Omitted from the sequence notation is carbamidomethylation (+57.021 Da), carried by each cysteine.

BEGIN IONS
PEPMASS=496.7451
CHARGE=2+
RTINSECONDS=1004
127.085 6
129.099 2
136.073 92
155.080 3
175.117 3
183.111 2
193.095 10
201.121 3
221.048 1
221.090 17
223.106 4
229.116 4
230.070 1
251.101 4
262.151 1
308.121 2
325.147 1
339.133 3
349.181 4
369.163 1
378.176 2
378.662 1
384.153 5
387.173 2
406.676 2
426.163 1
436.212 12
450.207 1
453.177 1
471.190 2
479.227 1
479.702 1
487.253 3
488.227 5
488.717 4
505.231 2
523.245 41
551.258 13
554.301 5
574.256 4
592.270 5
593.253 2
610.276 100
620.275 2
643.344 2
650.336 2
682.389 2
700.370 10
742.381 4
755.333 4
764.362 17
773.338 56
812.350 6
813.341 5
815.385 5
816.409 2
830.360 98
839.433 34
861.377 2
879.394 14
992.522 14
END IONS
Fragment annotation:
* 764.362 = y7
* 879.394 = y8
* 551.258 = y4
* 700.370 = y7-CH4SO
* 488.227 = precursor-NH3(2+)
* 229.116 = b2
* 201.121 = a2
* 175.117 = y1
* 487.253 = y4-CH4SO
* 650.336 = y5
* 861.377 = y8-H2O
* 643.344 = y6-CH4SO
* 450.207 = y3
* 325.147 = b4-H2O
Putative peptide: LDGGVTM[+15.9949]QR [90%]
Monoisotopic mass: 991.4757 Da; Bond coverage: 6 of 8; Taxon: Drosophila melanogaster; Precursor neutral mass: 991.476 Da; Order not shown by the fragments: M7-Q8

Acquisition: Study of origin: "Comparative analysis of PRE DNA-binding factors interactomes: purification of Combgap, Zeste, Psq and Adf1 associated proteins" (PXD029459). The sample was obtained from Drosophila melanogaster. Affinity purification coupled to mass spectrometry was used to identify proteins associated with four Polycomb Response Element DNA-binding factors (Combgap, Psq, Zeste and Adf1) in Drosophila. Nuclear extracts from S2 cells were immunoprecipitated with polyclonal antibodies against each factor or with non-immune rabbit IgG as a control, each in triplicate. The digestion used trypsin. Acquisition instrument: Orbitrap Fusion Lumos.